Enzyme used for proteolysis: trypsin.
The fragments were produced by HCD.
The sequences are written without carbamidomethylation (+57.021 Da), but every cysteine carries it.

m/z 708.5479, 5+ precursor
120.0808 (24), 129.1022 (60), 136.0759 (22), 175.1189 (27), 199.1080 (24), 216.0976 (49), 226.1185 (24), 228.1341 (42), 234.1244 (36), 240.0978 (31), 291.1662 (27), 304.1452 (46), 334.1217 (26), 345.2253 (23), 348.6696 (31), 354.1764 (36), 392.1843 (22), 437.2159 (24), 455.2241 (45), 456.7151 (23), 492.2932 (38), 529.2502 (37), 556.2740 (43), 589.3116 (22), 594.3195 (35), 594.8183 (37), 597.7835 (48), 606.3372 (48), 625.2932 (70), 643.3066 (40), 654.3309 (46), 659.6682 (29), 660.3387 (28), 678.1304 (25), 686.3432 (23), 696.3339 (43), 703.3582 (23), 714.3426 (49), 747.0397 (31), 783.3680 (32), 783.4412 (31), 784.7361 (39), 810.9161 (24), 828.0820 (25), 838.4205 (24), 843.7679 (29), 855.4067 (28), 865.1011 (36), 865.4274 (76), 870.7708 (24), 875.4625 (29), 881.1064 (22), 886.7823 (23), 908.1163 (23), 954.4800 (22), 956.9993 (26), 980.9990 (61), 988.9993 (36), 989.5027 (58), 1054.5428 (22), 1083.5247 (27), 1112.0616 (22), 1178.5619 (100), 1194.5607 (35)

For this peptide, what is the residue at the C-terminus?
Arginine, symbol R.

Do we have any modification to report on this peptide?
Yes. What should be reported: oxidation on M11.

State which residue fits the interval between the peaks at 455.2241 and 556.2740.
That is a gap of 101.0499, so it matches threonine (T) (residue mass 101.0477).

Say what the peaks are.
y1 (175.1189), y3 (345.2253), y4 (492.2932), y5 (606.3372), y7 (865.4274), y10 (1178.5619), y14 2+ (810.9161), y17 2+ (980.9990), y17 3+ (654.3309), y18 2+ (1054.5428), y18 3+ (703.3582), y21 3+ (828.0820), y22 3+ (870.7708), b2 (199.1080), b4 (455.2241), b5 (556.2740), b6 (643.3066), b7 (714.3426), y5-NH3 (589.3116), b4-H2O (437.2159), b6-H2O (625.2932), b7-H2O (696.3339), b8-H2O (783.3680), a7 (686.3432), internal SQ (216.0976), internal PQ (226.1185), internal LN (228.1341), internal PQQ (354.1764), immonium F (120.0808)

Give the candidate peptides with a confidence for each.
TPQQTSASQQM[Oxidation]LNFPDKGKEKPTDMQNFGLR
Posterior probability: 95%
Alternatives: none